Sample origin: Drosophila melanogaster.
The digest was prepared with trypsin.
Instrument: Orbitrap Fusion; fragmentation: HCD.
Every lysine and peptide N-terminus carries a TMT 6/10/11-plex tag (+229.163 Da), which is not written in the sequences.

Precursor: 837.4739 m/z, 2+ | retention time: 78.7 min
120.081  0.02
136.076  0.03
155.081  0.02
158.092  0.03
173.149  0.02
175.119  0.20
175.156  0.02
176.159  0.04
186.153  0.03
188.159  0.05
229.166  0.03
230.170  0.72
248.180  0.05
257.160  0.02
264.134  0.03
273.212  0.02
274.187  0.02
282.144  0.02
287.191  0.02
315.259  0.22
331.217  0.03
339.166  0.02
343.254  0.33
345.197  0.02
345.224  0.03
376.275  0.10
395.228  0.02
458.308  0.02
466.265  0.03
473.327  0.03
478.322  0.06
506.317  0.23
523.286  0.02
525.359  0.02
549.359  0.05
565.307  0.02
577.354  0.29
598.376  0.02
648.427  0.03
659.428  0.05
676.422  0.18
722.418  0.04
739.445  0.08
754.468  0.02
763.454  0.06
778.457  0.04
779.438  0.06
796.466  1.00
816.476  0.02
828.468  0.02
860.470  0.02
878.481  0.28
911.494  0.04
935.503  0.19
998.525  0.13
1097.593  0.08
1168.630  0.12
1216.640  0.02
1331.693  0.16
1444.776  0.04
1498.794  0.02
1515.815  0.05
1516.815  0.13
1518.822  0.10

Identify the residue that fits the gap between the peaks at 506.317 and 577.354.
With a residue mass of 71.037, alanine (A) matches the gap of 71.037.

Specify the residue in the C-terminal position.
It is arginine (R).

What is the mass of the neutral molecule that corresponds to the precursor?
1672.933 Da, i.e. (m/z − 1.00728) × 2.

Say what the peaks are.
136.076 = imm(Y), 155.081 = internal GP, 158.092 = y1-NH3, 175.119 = y1, 230.170 = cleaved tag, 257.160 = y2-NH3, 264.134 = internal PPS-H2O, 274.187 = y2, 282.144 = internal PPS, 315.259 = a1, 339.166 = internal GPPS, 343.254 = b1, 345.224 = y3, 395.228 = internal PPSL, 458.308 = y4, 466.265 = internal PPSLA, 478.322 = a2, 506.317 = b2, 549.359 = a3, 577.354 = b3, 648.427 = a4, 676.422 = b4, 722.418 = y7-NH3, 739.445 = y7, 763.454 = b5, 778.457 = y8-H2O, 779.438 = y8-NH3, 796.466 = y8, 828.468 = precursor-H2O²⁺, 860.470 = b6-H2O, 878.481 = b6, 911.494 = y9, 935.503 = b7, 998.525 = y10, 1097.593 = y11, 1168.630 = y12, 1216.640 = b10, 1331.693 = y13

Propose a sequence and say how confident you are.
1) LYAVSDGPPSLAVR (99%)

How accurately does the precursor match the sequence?
The error is -1.1 ppm relative to the theoretical m/z of 837.4748.